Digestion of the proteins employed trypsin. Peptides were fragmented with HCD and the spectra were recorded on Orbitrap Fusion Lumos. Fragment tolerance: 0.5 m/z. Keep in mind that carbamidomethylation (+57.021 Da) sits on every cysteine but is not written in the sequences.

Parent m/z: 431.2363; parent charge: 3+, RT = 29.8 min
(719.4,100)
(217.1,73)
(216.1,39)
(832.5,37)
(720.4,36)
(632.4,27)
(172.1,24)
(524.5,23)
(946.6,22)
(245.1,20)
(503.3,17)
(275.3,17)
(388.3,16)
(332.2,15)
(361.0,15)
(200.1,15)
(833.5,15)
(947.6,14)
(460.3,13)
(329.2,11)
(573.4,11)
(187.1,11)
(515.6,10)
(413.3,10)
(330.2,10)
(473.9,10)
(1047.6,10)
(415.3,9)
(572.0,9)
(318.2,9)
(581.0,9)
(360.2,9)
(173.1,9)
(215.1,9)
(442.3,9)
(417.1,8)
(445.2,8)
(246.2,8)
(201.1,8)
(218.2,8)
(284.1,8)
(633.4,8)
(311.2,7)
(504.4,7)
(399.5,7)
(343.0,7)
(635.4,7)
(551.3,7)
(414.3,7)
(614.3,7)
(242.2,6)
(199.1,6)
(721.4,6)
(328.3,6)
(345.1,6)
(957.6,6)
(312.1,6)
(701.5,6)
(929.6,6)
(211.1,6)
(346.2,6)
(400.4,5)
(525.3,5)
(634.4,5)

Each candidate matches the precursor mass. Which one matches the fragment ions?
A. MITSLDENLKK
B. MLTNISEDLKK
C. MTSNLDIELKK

B (MLTNISEDLKK).

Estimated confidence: 99%
Peaks accounted for: 275.3 [y2], 388.3 [y3], 503.3 [y4], 632.4 [y5], 719.4 [y6], 360.2 [y6^2], 832.5 [y7], 417.1 [y7^2], 946.6 [y8], 473.9 [y8^2], 1047.6 [y9], 524.5 [y9^2], 581.0 [y10^2], 245.1 [b2], 346.2 [b3], 460.3 [b4], 614.3 [y5-18], 701.5 [y6-18], 929.6 [y8-17], 572.0 [y10-18^2], 328.3 [b3-18], 442.3 [b4-18], 217.1 [a2], 318.2 [a3], 573.4 [b5 or b10^2], 504.4 [y4 13C], 633.4 [y5 13C], 720.4 [y6 13C], 833.5 [y7 13C], 947.6 [y8 13C]